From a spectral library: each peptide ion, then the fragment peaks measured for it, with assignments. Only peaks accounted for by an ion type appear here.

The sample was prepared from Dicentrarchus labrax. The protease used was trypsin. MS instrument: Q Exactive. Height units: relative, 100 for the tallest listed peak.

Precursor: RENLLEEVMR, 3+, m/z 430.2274
102.055	25	imm E
104.053	6	imm M
112.087	4	imm R-17
157.108	3	y1-18
158.092	5	y1-17
175.119	28	y1
228.134	2	int(NL)
241.082	5	int(EE-18)
243.133	2	int(LE)
259.092	7	int(EE)
286.151	3	b2
289.133	12	y2-17
306.159	18	y2
340.150	4	int(EEV-18)
358.160	3	int(EEV)
372.176	2	int(LEE)
372.199	6	a3
383.167	3	b3-17
388.202	3	y3-17
400.194	58	b3
405.228	24	y3
485.283	72	a4
496.251	3	b4-17
513.278	100	b4
516.260	6	y4-18
534.270	34	y4
598.367	14	a5
626.361	19	b5
645.302	17	y5-18
663.312	69	y5
727.408	3	a6
755.404	7	b6
776.396	6	y6
Estimated confidence: 99%

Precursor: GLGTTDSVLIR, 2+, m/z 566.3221
86.097	56	imm L/I
131.082	9	int(GT-28)
141.066	2	int(GT-18)
143.118	100	a2
159.076	11	int(GT)
169.097	2	int(SV-18)
171.113	33	b2
175.119	23	y1
185.092	2	int(TT-18)
187.108	4	int(SV)
203.102	2	int(TT)
217.082	3	int(TD)
228.134	10	b3
271.176	4	y2-17
288.203	10	y2
301.187	2	a4
311.171	4	b4-18
329.181	4	b4
384.260	3	y3-17
393.229	5	y7-18(2+)
401.287	22	y3
412.220	2	b5-18
472.264	13	y9-18(2+)
500.355	8	y4
557.316	9	p-18(2+)
587.387	36	y5
684.404	2	y6-18
702.414	30	y6
803.461	34	y7
904.508	7	y8
943.521	7	y9-18
961.530	29	y9
Estimated confidence: 99%

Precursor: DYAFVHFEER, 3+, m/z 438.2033
102.055	3	imm E
110.072	57	imm H
112.087	3	imm R-17
120.081	49	imm F
136.076	41	imm Y
158.092	3	y1-17
175.119	24	y1
191.118	23	int(AF-28)
209.140	4	int(VH-28)
219.113	24	int(AF)
237.134	12	int(VH)
251.102	100	a2
257.139	4	int(HF-28)
261.087	3	b2-18
279.098	8	b2
285.134	6	int(HF)
304.161	20	y2
359.169	39	y5(2+)
384.203	6	int(FVH)
408.703	5	y6(2+)
433.204	9	y3
455.240	3	int(AFVH)
482.237	7	y7(2+)
517.757	7	y8(2+)
580.272	51	y4
717.331	41	y5
816.398	13	y6
Estimated confidence: 99%

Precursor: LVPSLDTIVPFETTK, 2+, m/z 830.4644
120.081	13	imm F
129.102	11	y1-18
130.086	5	y1-17
147.112	9	y1
157.097	15	int(PS-28)
167.081	12	int(PS-18)
173.128	5	int(SL-28)
185.092	28	int(PS)
185.165	24	a2
187.144	17	int(TI-28)
201.123	6	int(SL)
213.160	9	b2
215.139	20	int(TI)
245.128	5	int(PF)
248.160	5	y2
280.165	20	int(PSL-18)
298.176	10	int(PSL)
312.154	7	int(LDT-18)
314.207	5	int(TIV)
330.165	5	int(LDT)
349.207	12	y3
374.169	10	int(PFE)
413.202	37	int(PSLD)
475.218	5	int(PFET)
478.252	6	y4
514.250	10	int(PSLDT)
627.336	10	int(PSLDTI)
704.361	6	y6-18
708.392	5	b7-18
715.382	4	y13-18(2+)
722.371	100	y6
726.403	9	b7
803.424	4	y7-18
821.439	50	y7
934.527	15	y8
1035.570	19	y9
1150.600	22	y10
1263.682	10	y11
1350.714	12	y12
1447.764	5	y13
1448.772	8	y13 iso1
Estimated confidence: 99%